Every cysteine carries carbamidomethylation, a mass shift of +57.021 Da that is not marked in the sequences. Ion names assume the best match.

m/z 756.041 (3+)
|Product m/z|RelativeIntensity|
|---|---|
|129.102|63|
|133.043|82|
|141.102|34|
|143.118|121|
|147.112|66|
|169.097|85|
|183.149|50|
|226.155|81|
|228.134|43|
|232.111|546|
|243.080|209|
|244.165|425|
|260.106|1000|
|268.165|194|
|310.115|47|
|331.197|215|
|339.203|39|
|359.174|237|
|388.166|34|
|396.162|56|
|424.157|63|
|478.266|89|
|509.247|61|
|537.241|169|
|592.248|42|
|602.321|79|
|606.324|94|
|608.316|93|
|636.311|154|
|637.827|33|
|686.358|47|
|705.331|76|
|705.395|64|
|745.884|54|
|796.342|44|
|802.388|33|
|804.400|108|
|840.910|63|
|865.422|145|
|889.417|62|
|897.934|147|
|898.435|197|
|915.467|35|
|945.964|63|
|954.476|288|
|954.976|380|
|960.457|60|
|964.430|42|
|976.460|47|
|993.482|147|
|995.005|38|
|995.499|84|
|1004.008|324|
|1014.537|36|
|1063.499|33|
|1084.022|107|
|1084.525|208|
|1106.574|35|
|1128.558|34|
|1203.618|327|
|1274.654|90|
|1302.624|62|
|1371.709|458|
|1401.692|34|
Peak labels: y1 +K = 147.112, y2 +P = 244.165, y3 +S = 331.197, y4 +F = 478.266, y5 +Q = 606.324, y6 +V = 705.395, y7 +C = 865.422, y8 +Q = 993.482, y9 +I = 1106.574, y10 +P = 1203.618, y11 +A = 1274.654, y11 2+ = 637.827, y12 +P = 1371.709, y12 2+ = 686.358, y15 2+ +GDH = 840.910, y16 2+ +N = 897.934, y17 2+ +L = 954.476, y18 2+ +V = 1004.008, y19 2+ +C = 1084.022, b2 +VC = 260.106, b3 +V = 359.174, b10 = 1063.499, b13 +PIQ = 1401.692, y1-H2O = 129.102, y2-H2O = 226.155, y8-NH3 = 976.460, y13-H2O 2+ = 745.884, y16-NH3 2+ = 889.417, y17-NH3 2+ = 945.964, y18-H2O 2+ = 995.005, y18-NH3 2+ = 995.499, a2 = 232.111, internal-PA-CO = 141.102, internal-PA = 169.097, internal-LN = 228.134, internal-GDH = 310.115, internal-PIQ = 339.203, internal-QCV = 388.166, internal-NGDH = 424.157, imm C(cam) = 133.043, y16 2+ iso1 = 898.435, y17 2+ iso1 = 954.976, y19 2+ iso1 = 1084.525
First choice: VCVLNGDHPAPIQCVQFSPK
Probability: 99%
Modified residues: only the fixed ones
Molecular formula: C99H156N28O29S2
From protein: WD repeat-containing protein 82 (LOC113501566, A0A7E5WCY0)
Taxon: Trichoplusia ni
Measured neutral mass: 2265.101 Da

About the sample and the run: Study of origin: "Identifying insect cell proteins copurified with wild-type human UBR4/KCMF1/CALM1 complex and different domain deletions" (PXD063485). The sample analysed here came from Trichoplusia ni. Conditions of this sample: strain: High Five cells; material: purified recombinant human UBR4/KCMF1/CALM1 complex with copurified insect proteins; extract: HisTrap affinity and size-exclusion purification. Digestion protease: trypsin. Acquisition: HCD on Orbitrap Exploris 480.